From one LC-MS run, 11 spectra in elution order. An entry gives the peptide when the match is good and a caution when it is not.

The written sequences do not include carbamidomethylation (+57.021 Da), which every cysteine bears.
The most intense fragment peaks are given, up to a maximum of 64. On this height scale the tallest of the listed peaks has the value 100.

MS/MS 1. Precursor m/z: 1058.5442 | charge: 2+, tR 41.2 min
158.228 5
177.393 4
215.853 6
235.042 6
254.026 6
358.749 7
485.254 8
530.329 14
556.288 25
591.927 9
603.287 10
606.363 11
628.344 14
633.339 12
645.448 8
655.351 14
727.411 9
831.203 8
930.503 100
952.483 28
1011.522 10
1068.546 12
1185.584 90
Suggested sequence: unassigned

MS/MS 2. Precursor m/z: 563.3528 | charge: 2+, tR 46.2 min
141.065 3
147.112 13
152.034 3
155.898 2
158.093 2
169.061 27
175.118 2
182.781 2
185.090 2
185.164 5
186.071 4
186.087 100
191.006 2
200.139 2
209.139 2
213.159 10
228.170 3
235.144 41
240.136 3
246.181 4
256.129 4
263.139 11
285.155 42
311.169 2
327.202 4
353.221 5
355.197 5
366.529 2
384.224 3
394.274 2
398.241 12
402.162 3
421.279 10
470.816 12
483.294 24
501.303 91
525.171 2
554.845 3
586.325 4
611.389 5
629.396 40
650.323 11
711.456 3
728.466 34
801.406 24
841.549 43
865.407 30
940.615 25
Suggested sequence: GQVLVKPGTVK (0.90)
Elemental formula: C51H92N14O14
Precursor mass error: -0.6 ppm
Bonds covered: 7 of 10
Stretches of unproven order: G1-Q2, P7-T9
Peak annotations:
147.112  y(1)+
158.093  a(2)+
169.061  b(2)-NH3+
185.164  internal-VL-CO
186.087  b(2)+
213.159  internal-VL
228.170  y(2)-H2O+
246.181  y(2)+
256.129  internal-PGT
285.155  b(3)+
353.221  b(7)-NH3++
355.197  internal-PGTV
384.224  internal-KPGT
398.241  b(4)+
421.279  y(8)++
470.816  y(9)++
483.294  y(5)-H2O+
501.303  y(5)+
554.845  p-NH3++
611.389  y(6)-H2O+
629.396  y(6)+
728.466  y(7)+
841.549  y(8)+
940.615  y(9)+

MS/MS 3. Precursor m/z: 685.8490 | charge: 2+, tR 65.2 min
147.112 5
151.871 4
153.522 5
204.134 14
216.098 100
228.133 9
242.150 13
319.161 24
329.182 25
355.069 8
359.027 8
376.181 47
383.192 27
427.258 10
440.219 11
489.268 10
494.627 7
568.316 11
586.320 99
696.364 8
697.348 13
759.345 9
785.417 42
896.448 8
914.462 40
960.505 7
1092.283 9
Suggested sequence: no peptide assigned

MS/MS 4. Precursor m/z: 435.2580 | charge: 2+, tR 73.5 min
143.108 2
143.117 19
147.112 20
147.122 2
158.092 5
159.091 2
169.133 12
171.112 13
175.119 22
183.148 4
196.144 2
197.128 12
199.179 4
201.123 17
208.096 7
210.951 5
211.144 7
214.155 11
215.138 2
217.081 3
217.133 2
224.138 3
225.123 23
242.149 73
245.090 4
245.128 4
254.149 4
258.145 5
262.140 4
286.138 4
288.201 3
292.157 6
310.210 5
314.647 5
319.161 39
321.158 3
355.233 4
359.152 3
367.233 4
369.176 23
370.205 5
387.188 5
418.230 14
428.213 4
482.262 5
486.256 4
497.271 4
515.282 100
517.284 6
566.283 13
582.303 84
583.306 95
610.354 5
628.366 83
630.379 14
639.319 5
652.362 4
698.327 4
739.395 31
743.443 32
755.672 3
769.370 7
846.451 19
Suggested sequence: unknown

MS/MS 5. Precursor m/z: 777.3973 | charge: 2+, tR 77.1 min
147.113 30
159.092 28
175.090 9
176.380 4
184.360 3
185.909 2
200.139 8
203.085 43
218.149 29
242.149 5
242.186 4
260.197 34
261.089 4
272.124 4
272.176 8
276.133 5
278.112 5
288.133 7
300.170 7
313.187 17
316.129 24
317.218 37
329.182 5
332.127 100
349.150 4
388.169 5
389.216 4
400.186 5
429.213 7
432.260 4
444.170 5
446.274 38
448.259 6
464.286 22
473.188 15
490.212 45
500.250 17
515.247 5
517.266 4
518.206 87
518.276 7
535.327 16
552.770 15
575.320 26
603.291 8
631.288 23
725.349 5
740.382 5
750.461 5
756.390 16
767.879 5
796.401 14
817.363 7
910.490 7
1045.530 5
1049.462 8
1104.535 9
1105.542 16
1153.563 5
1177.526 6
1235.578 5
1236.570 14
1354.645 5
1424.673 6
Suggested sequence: unknown

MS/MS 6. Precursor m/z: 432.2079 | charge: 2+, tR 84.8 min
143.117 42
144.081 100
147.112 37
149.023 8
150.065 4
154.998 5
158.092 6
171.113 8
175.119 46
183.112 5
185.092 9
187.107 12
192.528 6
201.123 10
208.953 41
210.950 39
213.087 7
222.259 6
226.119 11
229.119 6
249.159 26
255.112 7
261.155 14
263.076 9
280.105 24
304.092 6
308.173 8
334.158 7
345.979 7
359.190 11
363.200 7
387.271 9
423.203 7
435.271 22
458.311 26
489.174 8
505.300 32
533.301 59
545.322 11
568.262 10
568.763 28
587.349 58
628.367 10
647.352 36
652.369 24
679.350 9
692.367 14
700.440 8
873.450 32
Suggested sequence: GLHDFM(ox)K (0.30)
Peak annotations:
143.117  a(2)+
147.112  y(1)+
171.113  b(2)+
308.173  b(3)+
423.203  b(4)+

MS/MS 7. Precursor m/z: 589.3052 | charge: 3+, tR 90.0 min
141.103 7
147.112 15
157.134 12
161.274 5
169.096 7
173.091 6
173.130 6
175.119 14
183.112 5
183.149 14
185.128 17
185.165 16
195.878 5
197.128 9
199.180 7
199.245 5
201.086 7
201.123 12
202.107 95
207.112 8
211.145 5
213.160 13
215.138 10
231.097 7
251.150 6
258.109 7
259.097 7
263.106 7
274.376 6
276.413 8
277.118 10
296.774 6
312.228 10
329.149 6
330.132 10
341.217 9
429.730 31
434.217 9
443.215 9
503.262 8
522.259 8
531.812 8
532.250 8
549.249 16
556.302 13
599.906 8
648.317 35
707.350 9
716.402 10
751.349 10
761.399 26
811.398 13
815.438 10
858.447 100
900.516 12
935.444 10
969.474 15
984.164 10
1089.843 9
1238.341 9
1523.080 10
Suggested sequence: no reliable match

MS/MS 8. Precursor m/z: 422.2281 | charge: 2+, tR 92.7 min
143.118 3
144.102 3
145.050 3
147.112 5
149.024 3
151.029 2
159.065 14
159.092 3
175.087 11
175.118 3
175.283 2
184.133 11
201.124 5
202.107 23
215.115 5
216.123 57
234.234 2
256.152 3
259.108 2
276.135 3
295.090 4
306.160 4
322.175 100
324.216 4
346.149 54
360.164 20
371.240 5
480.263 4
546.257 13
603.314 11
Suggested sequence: unassigned

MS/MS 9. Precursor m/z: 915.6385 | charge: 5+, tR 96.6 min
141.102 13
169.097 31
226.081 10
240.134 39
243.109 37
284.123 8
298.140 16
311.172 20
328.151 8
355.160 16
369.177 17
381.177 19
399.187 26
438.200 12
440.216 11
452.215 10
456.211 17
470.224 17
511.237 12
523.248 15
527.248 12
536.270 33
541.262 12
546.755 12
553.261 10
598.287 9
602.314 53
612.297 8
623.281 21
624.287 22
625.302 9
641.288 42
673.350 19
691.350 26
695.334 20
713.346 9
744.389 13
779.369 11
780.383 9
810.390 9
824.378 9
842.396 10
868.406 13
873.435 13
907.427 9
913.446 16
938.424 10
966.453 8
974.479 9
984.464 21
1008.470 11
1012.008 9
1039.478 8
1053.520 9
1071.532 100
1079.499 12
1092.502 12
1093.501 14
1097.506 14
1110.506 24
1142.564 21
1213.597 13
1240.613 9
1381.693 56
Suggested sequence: unidentified

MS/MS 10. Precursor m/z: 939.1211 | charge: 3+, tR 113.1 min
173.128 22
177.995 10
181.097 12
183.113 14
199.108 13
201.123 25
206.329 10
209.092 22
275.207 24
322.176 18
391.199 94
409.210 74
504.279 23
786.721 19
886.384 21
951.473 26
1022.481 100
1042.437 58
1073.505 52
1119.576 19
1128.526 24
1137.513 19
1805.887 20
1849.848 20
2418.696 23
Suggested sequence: not identified

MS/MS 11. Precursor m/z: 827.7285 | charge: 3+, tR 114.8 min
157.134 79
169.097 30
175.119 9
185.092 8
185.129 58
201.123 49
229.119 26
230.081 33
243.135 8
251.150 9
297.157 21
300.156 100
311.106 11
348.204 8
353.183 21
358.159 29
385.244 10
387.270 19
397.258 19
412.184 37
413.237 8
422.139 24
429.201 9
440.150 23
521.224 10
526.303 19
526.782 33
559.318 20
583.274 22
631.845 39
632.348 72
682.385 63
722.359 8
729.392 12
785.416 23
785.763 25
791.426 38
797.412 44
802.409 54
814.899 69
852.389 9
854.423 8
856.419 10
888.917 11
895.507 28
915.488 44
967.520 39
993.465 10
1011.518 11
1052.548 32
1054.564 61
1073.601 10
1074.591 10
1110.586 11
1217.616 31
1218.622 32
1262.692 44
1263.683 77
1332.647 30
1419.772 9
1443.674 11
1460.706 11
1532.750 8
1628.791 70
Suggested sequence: no confident match

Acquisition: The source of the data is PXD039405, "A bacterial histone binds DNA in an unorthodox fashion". The sample was digested using trypsin. Note that fragmentation was by HCD.